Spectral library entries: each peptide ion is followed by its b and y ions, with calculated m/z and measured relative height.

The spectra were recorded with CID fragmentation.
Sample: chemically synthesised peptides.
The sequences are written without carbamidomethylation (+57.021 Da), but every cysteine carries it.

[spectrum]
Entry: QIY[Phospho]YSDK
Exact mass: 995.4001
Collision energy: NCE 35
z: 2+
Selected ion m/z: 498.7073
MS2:
(755.265,100) = y5
(349.172,48) = y3
(512.235,37) = y4
(262.140,13) = y2
(242.150,7) = b2
(147.113,4) = y1
(378.136,4) = y5++
(850.302,4) = b6
(485.180,3) = b3
(434.678,2) = y6++
(868.349,2) = y6

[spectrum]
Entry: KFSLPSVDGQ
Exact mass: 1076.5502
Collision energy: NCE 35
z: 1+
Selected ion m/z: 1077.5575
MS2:
(602.278,100) = y6
(874.467,98) = b8
(759.440,28) = b7
(931.488,27) = b9
(715.362,17) = y7
(949.463,14) = y9
(476.287,7) = b4
(802.394,7) = y8
(660.372,3) = b6
(573.340,2) = b5
(418.193,1) = y4

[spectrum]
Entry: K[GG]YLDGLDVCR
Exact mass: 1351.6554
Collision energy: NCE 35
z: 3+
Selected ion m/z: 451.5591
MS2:
(549.245,100) = y4
(402.716,75) = b6++
(434.218,44) = y3
(335.150,43) = y2
(275.126,40) = y4++
(509.764,21) = b8++
(804.425,16) = b6
(217.613,15) = y3++
(691.341,14) = b5
(331.668,8) = y5++
(417.692,7) = y7++
(406.208,6) = b2
(460.230,6) = b7++
(519.293,6) = b3
(634.320,6) = b4
(175.119,4) = y1
(474.234,4) = y8++
(360.179,3) = y6++
(589.779,3) = b9++
(919.452,3) = b7
(260.150,1) = b3++
(346.174,1) = b5++
(555.766,1) = y9++

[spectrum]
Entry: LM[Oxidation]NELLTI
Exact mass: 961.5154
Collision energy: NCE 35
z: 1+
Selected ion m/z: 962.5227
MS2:
(730.380,100) = b6
(831.428,65) = b7
(617.296,43) = b5
(504.212,23) = b4
(702.403,19) = y6
(459.318,6) = y4
(375.170,4) = b3
(588.360,3) = y5
(849.439,1) = y7

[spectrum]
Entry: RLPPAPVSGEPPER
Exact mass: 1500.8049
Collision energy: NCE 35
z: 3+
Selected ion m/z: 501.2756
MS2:
(409.748,100) = b8++
(535.335,71) = b5
(484.246,53) = y9++
(366.232,52) = b7++
(684.331,52) = y6
(316.698,51) = b6++
(771.363,45) = y7
(249.637,36) = y4++
(386.185,35) = y7++
(401.214,26) = y3
(438.259,26) = b9++
(627.310,26) = y5
(551.306,23) = b11++
(731.456,23) = b7
(175.119,16) = y1
(616.817,13) = y12++
(342.669,12) = y6++
(1004.552,11) = b10
(818.488,10) = b8
(270.192,9) = b2
(664.354,9) = b13++
(673.359,7) = y13++
(268.171,6) = b5++
(435.719,6) = y8++
(464.298,6) = b4
(201.111,5) = y3++
(367.245,5) = b3
(304.162,4) = y2
(314.158,4) = y5++
(519.764,4) = y10++
(568.291,4) = y11++
(870.432,4) = y8
(875.510,4) = b9
(632.388,3) = b6
(232.653,2) = b4++
(498.267,2) = y4
(599.833,2) = b12++
(967.484,1) = y9

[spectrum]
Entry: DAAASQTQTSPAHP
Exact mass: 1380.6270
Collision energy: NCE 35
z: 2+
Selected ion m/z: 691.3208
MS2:
(421.219,100) = y4
(961.422,69) = b10
(508.251,33) = y5
(598.289,26) = y12++
(609.299,21) = y6
(633.807,20) = y13++
(874.390,20) = b9
(1053.496,17) = y10
(773.342,16) = b8
(838.405,16) = y8
(562.770,14) = y11++
(645.284,11) = b7
(737.358,8) = y7
(966.464,8) = y9
(416.178,7) = b5
(1129.512,7) = b12
(329.146,6) = b4
(258.108,5) = b3
(253.130,4) = y2
(324.167,4) = y3
(544.236,4) = b6
(1124.533,4) = y11
(1266.571,3) = b13
(483.736,2) = y9++
(1058.475,1) = b11

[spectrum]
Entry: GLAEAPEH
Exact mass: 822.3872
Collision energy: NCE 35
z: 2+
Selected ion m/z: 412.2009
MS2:
(653.289,100) = y6
(582.252,51) = y5
(327.148,43) = y6++
(453.209,40) = y4
(171.113,35) = b2
(382.172,31) = y3
(371.193,29) = b4
(242.150,24) = b3
(442.230,15) = b5

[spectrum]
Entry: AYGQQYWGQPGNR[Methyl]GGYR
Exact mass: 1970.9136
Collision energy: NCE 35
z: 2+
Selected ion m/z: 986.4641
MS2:
(954.410,100) = b8
(452.225,59) = y4
(869.414,43) = y15++
(890.459,39) = y8
(1082.469,39) = b9
(950.945,34) = y16++
(1797.809,30) = b16
(712.845,28) = y12++
(897.389,28) = b7
(1350.586,22) = b12
(711.310,20) = b6
(1075.539,20) = y10
(631.313,19) = y11++
(776.874,19) = y13++
(817.877,19) = b15++
(548.246,18) = b5
(1520.703,18) = b13
(538.273,14) = y10++
(622.342,12) = y5
(1424.682,12) = y12
(420.188,10) = b4
(840.903,10) = y14++
(793.406,9) = y7
(1018.518,9) = y9
(1261.619,8) = y11
(395.204,7) = y3
(445.733,7) = y8++
(899.408,7) = b16++
(509.762,6) = y9++
(1179.522,5) = b10
(338.182,3) = y2
(736.385,3) = y6
(1577.724,3) = b14
(1634.746,3) = b15
(292.129,2) = b3
(760.855,2) = b13++
(789.366,2) = b14++
(1236.543,1) = b11

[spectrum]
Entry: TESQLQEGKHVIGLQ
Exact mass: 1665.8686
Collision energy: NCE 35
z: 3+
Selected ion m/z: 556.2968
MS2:
(718.896,100) = y13++
(760.907,52) = b14++
(231.098,17) = b2
(675.854,11) = b12++
(611.351,8) = y11++
(704.365,5) = b13++
(783.418,5) = y14++
(666.393,4) = y6
(430.266,3) = y4
(529.334,3) = y5
(619.312,3) = b11++
(317.182,2) = y3
(426.259,2) = y8++
(490.780,2) = y9++
(687.331,2) = b6
(318.130,1) = b3
(446.188,1) = b4
(816.373,1) = b7

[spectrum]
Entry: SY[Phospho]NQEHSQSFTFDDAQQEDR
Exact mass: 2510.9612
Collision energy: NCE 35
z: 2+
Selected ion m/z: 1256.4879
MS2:
(746.343,100) = y6
(861.370,91) = y7
(1224.513,56) = y10
(1651.606,56) = b13
(1458.613,50) = y12
(1123.465,48) = y9
(976.397,43) = y8
(1766.633,43) = b14
(1371.581,42) = y11
(1673.704,39) = y14
(839.272,34) = b6
(1054.363,31) = b8
(1810.763,18) = y15
(926.304,17) = b7
(1091.457,17) = y18++
(1586.672,14) = y13
(675.306,13) = y5
(1288.463,13) = b10
(905.885,9) = y15++
(547.247,8) = y4
(1034.436,8) = y17++
(1141.395,8) = b9
(1965.729,8) = b16
(1212.972,7) = y19++
(1939.805,7) = y16
(1536.579,6) = b12
(1837.670,6) = b15
(573.170,5) = b4
(1169.432,5) = b19++
(702.213,4) = b5
(970.406,4) = y16++
(1389.511,4) = b11
(419.188,3) = y3
(686.294,3) = y11++
(793.840,3) = y13++
(826.307,2) = b13++
(445.112,1) = b3
(883.820,1) = b14++
(983.368,1) = b16++

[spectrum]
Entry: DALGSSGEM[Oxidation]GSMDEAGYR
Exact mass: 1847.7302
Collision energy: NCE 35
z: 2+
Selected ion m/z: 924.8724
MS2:
(775.298,100) = y15++
(1132.440,66) = y10
(831.840,60) = y16++
(1318.504,55) = y12
(1405.536,47) = y13
(985.404,40) = y9
(395.204,39) = y3
(710.310,38) = y6
(466.241,35) = y4
(717.305,29) = b8
(595.283,26) = y5
(746.788,21) = y14++
(1454.541,20) = b15
(841.351,18) = y7
(1261.482,17) = y11
(1254.461,16) = b13
(1383.504,16) = b14
(1549.589,14) = y15
(1139.434,13) = b12
(1492.568,13) = y14
(864.340,11) = b9
(1674.626,10) = b17
(867.359,9) = y17++
(444.209,8) = b5
(588.262,8) = b7
(703.272,8) = y13++
(338.182,7) = y2
(531.241,7) = b6
(357.177,6) = b4
(1008.394,5) = b11
(1511.562,5) = b16
(659.756,3) = y12++
(300.155,2) = b3
(566.724,1) = y10++
(631.245,1) = y11++

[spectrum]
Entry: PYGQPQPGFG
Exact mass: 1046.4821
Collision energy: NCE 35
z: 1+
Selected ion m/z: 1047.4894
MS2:
(602.293,100) = y6
(671.315,100) = b6
(972.457,94) = b9
(377.182,58) = y4
(446.203,28) = b4
(825.389,13) = b8
(543.256,11) = b5
(787.373,10) = y8
(768.367,6) = b7
(730.352,4) = y7
(950.437,4) = y9
(505.241,2) = y5
(318.145,1) = b3

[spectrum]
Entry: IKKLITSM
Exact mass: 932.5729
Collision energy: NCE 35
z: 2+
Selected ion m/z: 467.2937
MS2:
(692.401,100) = y6
(596.449,41) = b5
(237.090,32) = y2
(410.752,32) = y7++
(697.497,25) = b6
(820.496,22) = y7
(392.768,21) = b7++
(338.138,20) = y3
(784.529,19) = b7
(242.186,18) = b2
(483.365,17) = b4
(150.058,16) = y1
(370.281,11) = b3
(451.222,10) = y4
(564.306,6) = y5
(349.252,3) = b6++

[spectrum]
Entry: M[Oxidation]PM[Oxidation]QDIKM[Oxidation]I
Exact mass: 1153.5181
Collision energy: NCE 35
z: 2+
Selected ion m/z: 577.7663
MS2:
(512.219,100) = b8++
(520.189,50) = b4
(407.232,38) = y3
(455.722,38) = y7++
(876.395,38) = b7
(279.137,31) = y2
(748.300,31) = b6
(635.216,25) = b5
(438.701,12) = b7++
(504.249,12) = y8++
(910.437,12) = y7
(318.175,9) = y5++
(392.131,9) = b3
(245.095,6) = b2
(260.662,6) = y4++
(763.402,6) = y6